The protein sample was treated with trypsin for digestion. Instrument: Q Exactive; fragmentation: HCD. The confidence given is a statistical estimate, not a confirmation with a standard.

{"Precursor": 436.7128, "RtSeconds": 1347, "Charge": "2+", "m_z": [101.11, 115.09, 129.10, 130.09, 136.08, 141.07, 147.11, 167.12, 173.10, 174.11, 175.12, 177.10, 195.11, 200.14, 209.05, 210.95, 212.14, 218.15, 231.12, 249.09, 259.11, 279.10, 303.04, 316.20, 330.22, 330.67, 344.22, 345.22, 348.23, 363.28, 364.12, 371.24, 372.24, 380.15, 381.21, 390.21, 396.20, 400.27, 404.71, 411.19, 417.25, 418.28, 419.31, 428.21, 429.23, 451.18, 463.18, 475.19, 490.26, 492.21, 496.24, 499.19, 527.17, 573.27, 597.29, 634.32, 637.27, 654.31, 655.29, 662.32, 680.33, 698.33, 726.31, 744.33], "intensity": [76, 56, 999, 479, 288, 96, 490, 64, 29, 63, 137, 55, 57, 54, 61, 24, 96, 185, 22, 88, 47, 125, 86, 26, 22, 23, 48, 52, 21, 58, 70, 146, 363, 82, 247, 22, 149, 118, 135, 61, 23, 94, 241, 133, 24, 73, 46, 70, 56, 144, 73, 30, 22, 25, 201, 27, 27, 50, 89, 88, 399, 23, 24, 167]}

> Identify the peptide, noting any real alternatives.
KM[+15.9949]TDYAK, almost certain

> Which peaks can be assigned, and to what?
y1 = 147.11; y2 = 218.15; y3 = 381.21; y4 = 496.24; y5 = 597.29; y6 = 744.33; b4 = 492.21; b6 = 726.31; y1-H2O = 129.10; y1-NH3 = 130.09; y2-H2O = 200.14; y6-CH4SO = 680.33; b2-CH4SO = 212.14; b2-NH3 = 259.11; b4-NH3 = 475.19; b5-H2O = 637.27; b6-CH4SO = 662.32; a1 = 101.11; parent-CH4SO++ = 404.71; internal M[+15.9949]TD = 364.12; internal TDY = 380.15; internal TDYA = 451.18; Imm-Y = 136.08

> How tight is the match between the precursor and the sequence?
The calculated value is m/z 436.7128, and the resulting error is +0.1 ppm.